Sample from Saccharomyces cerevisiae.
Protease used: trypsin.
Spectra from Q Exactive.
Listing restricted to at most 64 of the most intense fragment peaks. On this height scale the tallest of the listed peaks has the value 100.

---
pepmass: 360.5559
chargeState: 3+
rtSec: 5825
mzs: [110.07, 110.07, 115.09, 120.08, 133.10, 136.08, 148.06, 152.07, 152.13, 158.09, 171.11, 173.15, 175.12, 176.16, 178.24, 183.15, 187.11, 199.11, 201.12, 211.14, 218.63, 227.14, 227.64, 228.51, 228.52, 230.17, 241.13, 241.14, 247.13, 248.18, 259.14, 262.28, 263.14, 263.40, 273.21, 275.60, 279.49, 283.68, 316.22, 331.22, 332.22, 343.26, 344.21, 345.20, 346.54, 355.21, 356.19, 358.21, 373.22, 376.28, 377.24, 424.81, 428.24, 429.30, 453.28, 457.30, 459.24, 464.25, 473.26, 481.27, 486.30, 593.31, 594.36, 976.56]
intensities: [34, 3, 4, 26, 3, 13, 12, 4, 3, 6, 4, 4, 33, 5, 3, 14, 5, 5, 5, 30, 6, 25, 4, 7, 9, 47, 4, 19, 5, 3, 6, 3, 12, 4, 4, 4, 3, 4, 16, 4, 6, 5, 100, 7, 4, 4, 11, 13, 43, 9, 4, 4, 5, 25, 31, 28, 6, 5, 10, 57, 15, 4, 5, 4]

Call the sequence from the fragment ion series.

Precursor: m/z 360.5559; charge: 3+; neutral mass: 1078.646 Da.

y-ion series, C-terminus onward, starting at 19.018 (water plus a proton):
y1 175.12: +156.10 = R
y3 373.22: +198.10 = perhaps P + T (order unknown)
y4 486.30: +113.08 = L/I
From the last y ion to the whole peptide (MH+): 593.35 = an unread stretch

b-ion series, N-terminus onward, starting at 1.007 (a proton):
b1 344.21: +343.20 = N with the terminal +229.16
b2 481.27: +137.06 = H
b3 594.36: +113.09 = L/I

What the steps support is [+229.1629]-NHLL(198.10 Da)R; they leave the rest open. Each L may be isoleucine.

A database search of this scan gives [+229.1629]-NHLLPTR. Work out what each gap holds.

Gap 198.10 -> PT (198.100)
Calculated mass 1078.645 Da; observed 1078.646 Da.

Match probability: 0.95
Fragment ions:
m/z 175.12: y1
m/z 373.22: y3
m/z 187.11: y3++
m/z 486.30: y4
m/z 344.21: b1
m/z 481.27: b2
m/z 241.14: b2++
m/z 594.36: b3
m/z 453.28: b6++
m/z 158.09: y1-NH3
m/z 259.14: y2-NH3
m/z 355.21: y3-H2O
m/z 356.19: y3-NH3
m/z 464.25: b2-NH3
m/z 316.22: a1
m/z 171.11: internal-PT-CO
m/z 183.15: internal-LP-CO
m/z 199.11: internal-PT
m/z 211.14: internal-LP
m/z 110.07: immonium H
m/z 230.17: whole tag